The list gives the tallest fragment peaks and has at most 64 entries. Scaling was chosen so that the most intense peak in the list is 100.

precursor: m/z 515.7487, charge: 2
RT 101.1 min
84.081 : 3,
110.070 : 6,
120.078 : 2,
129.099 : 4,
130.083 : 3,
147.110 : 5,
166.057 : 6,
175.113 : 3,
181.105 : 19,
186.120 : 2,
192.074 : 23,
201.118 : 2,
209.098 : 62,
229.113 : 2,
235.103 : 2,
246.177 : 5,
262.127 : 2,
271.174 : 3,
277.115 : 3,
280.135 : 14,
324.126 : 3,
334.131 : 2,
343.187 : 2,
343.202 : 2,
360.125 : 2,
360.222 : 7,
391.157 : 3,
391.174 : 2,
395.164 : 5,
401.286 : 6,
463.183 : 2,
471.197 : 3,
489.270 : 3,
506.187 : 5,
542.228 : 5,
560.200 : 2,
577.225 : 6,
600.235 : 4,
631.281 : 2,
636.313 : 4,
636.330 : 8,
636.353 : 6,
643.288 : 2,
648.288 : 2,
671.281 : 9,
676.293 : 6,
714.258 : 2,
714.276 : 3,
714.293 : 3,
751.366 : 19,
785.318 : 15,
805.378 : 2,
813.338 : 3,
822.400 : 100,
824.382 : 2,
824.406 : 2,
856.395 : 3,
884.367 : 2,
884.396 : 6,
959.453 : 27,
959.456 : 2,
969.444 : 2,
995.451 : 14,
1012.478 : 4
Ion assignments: 147.11 y1, 246.18 y2, 360.22 y3, 489.27 y4, 636.33 y5, 751.37 y6, 822.40 y7, 959.46 y8, 280.14 b3, 395.16 b4, 542.23 b5, 671.28 b6, 785.32 b7, 884.40 b8, 343.20 y3-NH3, 805.38 y7-NH3, 262.13 b3-H2O, 856.40 a8, 277.12 internal-FE, 391.16 internal-FEN, 463.18 internal-ADFE, 471.20 internal-HADF, 506.19 internal-DFEN, 84.08 imm. K-NH3, 110.07 imm. H, 120.08 imm. F
Assignment: AHADFENVK
How sure: confident, 99%
Calculated mass: 1029.4880 Da
Explained intensity: 50%
Bonds covered: 8 of 8
Source protein: Protein GrpE (grpE, A0A238GTK1)
Location: 62-70
Species: Helicobacter pylori
Precursor neutral mass: 1029.483 Da

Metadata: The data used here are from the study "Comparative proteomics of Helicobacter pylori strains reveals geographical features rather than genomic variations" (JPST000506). Conditions of this sample: organism: Helicobacter pylori. The sample was digested using trypsin.